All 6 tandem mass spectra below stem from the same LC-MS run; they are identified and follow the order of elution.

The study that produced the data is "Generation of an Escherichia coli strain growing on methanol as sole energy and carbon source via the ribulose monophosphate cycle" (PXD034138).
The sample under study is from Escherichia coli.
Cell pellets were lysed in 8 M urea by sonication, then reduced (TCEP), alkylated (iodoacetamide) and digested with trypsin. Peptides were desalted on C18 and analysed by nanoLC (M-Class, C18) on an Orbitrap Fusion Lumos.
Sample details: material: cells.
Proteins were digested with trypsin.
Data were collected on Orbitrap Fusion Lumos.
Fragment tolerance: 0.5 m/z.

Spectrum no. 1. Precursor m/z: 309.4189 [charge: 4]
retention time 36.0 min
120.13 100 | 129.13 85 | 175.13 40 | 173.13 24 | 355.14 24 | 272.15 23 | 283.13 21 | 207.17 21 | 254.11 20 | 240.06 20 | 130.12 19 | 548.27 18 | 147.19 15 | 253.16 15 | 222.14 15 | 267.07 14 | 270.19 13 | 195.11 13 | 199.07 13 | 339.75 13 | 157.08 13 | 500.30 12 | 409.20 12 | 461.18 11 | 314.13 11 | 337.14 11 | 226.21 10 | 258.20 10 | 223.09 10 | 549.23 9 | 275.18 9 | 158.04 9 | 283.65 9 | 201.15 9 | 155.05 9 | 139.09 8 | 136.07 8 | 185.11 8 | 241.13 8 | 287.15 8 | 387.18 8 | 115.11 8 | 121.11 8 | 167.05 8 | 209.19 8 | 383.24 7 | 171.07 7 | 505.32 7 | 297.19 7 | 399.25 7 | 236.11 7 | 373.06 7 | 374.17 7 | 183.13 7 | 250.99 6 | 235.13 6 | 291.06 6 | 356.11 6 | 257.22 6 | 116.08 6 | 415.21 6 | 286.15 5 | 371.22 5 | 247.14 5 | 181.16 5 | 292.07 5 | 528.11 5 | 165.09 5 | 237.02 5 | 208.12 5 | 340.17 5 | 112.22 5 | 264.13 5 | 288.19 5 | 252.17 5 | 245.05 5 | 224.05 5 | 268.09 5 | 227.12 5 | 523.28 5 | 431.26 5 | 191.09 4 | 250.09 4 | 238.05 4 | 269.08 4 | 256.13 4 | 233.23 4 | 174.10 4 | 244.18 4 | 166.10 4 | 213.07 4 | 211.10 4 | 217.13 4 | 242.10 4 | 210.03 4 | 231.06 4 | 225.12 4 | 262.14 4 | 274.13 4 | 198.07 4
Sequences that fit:
1. EKDPSLSFRR (99%)
Modified residues: none
Elemental formula: C53H87N17O17
Calculated monoisotopic mass: 1233.6466 Da
Intensity explained: 18%
Organism: Escherichia coli
Residues whose order the peaks leave open: E1-K2, D3-S5, L6-R9
Assignments:
imm F	120.13
y1	175.13
b2	258.20
y5^2+	339.75
b3-18	355.14

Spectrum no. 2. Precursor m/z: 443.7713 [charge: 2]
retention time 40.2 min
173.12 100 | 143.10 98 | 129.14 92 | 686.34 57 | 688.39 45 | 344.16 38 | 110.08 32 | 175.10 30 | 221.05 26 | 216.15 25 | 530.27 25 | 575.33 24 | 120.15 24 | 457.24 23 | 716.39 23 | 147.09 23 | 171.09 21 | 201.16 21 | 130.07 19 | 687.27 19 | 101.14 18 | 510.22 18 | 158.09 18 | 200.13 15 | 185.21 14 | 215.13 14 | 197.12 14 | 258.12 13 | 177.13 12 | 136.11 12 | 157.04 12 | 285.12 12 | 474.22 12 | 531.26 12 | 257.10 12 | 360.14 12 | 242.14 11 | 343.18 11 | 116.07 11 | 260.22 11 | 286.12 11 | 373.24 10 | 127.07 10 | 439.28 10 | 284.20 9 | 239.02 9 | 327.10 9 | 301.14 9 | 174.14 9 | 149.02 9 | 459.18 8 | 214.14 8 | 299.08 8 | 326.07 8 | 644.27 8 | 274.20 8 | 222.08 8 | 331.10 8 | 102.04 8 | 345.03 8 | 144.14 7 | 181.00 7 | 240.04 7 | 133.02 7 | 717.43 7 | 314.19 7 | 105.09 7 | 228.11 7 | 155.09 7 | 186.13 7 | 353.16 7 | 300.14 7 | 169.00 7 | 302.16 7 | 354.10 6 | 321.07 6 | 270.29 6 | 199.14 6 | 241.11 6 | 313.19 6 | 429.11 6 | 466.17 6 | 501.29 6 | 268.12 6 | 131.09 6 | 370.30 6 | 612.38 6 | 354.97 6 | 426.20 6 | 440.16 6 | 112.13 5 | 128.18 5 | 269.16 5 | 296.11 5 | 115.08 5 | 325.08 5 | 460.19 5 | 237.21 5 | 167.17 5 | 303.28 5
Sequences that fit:
1. AVSQQLIK (90%)
Modified residues: none
Elemental formula: C39H71N11O12
Calculated monoisotopic mass: 885.5284 Da
Intensity explained: 22%
Organism: Escherichia coli
Residues whose order the peaks leave open: A1-V2
Assignments:
y1-18	129.14
a2	143.10
y1	147.09
b2	171.09
y2-18	242.14
b3	258.12
y2	260.22
y3	373.24
y4	501.29
y5-17	612.38
y6	716.39
y6 isotope	717.43

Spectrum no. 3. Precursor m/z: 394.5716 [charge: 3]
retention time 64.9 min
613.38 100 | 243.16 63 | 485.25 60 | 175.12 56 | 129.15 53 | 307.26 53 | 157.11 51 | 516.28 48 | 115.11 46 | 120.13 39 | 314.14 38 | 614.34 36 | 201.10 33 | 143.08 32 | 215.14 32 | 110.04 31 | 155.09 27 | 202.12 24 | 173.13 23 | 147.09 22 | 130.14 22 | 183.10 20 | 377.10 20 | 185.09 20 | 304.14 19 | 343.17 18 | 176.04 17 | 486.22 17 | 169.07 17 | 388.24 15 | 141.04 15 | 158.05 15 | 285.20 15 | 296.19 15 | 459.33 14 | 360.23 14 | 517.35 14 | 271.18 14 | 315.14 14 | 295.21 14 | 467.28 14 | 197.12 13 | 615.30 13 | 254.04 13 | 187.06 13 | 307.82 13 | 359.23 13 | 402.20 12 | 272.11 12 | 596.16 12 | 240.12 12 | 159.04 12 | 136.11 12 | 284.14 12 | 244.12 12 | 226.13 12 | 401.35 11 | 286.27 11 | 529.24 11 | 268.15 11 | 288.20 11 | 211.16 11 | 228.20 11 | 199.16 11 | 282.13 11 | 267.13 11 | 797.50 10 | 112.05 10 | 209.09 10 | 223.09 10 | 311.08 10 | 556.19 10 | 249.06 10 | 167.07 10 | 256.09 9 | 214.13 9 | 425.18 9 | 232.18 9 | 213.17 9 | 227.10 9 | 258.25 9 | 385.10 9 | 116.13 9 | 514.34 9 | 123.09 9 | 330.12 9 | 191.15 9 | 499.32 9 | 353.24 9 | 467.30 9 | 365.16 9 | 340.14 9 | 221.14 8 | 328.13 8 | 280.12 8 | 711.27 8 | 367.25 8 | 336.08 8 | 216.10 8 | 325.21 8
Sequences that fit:
1. AALEALPGVGRK (99%)
Modified residues: none
Elemental formula: C52H92N16O15
Calculated monoisotopic mass: 1180.6928 Da
Intensity explained: 30%
Organism: Escherichia coli
Residues whose order the peaks leave open: G10-R11
Assignments:
a2	115.11
y1-18	129.15
b2	143.08
y1	147.09
a3	228.20
y7^3+	243.16
b3	256.09
b6^2+ or y2-18	285.20
y6^2+	307.26
y3	360.23
b4	385.10
y4	459.33
y5	516.28
y5 isotope	517.35
y6	613.38
y6 isotope	614.34
y8	797.50

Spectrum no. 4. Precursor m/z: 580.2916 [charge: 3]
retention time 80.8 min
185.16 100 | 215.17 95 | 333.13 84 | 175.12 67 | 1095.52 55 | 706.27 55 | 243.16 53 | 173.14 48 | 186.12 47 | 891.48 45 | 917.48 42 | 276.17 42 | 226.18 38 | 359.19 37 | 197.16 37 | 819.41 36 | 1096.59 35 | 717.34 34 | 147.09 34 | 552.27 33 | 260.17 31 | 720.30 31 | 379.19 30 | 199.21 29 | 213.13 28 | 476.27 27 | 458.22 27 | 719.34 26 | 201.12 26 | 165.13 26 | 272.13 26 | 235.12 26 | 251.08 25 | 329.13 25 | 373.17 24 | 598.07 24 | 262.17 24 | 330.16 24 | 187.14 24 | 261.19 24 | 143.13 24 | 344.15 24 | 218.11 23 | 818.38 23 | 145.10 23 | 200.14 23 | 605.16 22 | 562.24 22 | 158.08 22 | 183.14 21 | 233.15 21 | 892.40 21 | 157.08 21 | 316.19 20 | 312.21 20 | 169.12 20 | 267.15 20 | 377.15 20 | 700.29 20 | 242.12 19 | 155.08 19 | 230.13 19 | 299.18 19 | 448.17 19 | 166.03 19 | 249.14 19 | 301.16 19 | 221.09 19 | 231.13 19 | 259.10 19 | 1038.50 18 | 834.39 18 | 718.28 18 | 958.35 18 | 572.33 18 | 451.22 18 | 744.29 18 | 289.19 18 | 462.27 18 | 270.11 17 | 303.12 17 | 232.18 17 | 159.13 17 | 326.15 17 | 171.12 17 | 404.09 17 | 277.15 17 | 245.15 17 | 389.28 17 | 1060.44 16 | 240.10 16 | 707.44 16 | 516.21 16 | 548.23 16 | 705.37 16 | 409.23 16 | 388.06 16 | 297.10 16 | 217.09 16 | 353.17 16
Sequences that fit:
1. LVC[Carbamidomethyl]GDVGFGKTEVAMR (99%)
Modified residues: carbamidomethylation on C3
Elemental formula: C74H123N21O23S2
Calculated monoisotopic mass: 1737.8542 Da
Intensity explained: 27%
Organism: Escherichia coli
Residues whose order the peaks leave open: L1-V2, G4-D5, T11-E12
Assignments:
y1-18	157.08
y1-17	158.08
y1	175.12
a2	185.16
b2	213.13
y3-18	359.19
b3	373.17
y3	377.15
y4-18	458.22
y4	476.27
y10^2+	548.23
y11^2+	598.07
y6	706.27
y6 isotope	707.44
b14^2+	717.34
y7	834.39
y8	891.48
y8 isotope	892.40
y9	1038.50
y10	1095.52
y10 isotope	1096.59

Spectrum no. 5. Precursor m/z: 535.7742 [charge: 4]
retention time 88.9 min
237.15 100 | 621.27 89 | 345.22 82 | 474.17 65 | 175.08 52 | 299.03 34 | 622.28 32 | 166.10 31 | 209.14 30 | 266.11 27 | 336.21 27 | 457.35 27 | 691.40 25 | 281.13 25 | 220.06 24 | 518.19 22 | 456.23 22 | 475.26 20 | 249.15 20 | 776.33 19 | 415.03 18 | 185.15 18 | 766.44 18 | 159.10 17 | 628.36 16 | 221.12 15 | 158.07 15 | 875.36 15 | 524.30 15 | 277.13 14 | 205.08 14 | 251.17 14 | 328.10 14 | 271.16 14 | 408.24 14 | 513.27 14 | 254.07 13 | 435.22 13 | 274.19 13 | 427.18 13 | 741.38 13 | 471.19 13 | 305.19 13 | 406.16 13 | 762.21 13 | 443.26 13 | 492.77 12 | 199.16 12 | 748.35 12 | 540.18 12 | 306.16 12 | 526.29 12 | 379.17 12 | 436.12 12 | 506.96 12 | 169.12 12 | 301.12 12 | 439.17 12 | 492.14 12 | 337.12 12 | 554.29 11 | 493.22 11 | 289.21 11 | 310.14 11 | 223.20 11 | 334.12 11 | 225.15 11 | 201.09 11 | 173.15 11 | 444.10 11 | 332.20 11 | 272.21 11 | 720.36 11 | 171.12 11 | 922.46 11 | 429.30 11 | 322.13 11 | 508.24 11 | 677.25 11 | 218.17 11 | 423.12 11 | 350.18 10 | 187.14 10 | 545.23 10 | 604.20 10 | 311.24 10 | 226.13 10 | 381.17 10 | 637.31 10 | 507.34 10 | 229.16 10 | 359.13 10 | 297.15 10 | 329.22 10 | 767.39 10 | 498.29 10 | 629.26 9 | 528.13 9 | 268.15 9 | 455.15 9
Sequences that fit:
1. VHVMSHALHYGTSVFEGIR (99%)
Modified residues: none
Elemental formula: C96H146N28O26S
Calculated monoisotopic mass: 2139.0684 Da
Intensity explained: 36%
Organism: Escherichia coli
Residues whose order the peaks leave open: V1-H2, M4-S5, A7-L8, Y10-S13, G17-I18
Assignments:
y1-17	158.07
y1	175.08
a2	209.14
b2	237.15
y2-17	271.16
b3	336.21
y3	345.22
y4-18	456.23
y4	474.17
y4 isotope	475.26
b9^2+	506.96
b5	554.29
y5	621.27
y5 isotope	622.28
b6	691.40
y6	720.36
b8	875.36

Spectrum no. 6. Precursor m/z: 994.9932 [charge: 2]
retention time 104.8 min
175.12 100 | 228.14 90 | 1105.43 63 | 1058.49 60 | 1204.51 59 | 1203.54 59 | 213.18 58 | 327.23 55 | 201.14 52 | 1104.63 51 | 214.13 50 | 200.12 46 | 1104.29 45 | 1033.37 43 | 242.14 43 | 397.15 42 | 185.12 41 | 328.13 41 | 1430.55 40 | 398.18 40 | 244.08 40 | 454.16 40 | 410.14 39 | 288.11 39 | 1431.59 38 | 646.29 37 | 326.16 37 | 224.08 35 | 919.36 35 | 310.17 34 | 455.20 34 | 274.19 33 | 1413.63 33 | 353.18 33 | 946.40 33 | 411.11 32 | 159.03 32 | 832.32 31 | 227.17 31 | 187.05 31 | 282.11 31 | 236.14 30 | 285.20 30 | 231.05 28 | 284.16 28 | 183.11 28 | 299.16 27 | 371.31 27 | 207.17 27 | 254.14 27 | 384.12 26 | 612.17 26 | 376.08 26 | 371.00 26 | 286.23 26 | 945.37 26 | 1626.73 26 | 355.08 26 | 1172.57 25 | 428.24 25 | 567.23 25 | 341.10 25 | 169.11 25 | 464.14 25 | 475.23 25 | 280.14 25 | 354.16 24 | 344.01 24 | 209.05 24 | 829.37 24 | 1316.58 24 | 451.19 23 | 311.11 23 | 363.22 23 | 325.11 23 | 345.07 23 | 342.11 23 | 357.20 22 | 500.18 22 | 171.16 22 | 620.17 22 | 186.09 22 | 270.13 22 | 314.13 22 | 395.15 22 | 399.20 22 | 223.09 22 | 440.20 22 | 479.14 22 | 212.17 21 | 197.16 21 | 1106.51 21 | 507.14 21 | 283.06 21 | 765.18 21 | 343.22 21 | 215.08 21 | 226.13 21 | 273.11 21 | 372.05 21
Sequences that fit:
1. GTTEGINLVANSWGNSNVR (90%)
Modified residues: none
Elemental formula: C83H133N27O30
Calculated monoisotopic mass: 1987.9712 Da
Intensity explained: 19%
Organism: Escherichia coli
Residues whose order the peaks leave open: G1-I6, G14-N15, S16-N17
Assignments:
y1	175.12
b3-18	242.14
y2	274.19
b4-18	371.00
b5-18	428.24
y4	475.23
y6	646.29
y7	832.32
y8	919.36
y9	1033.37
y10	1104.63
y11	1203.54
y12	1316.58
y13	1430.55
y13 isotope	1431.59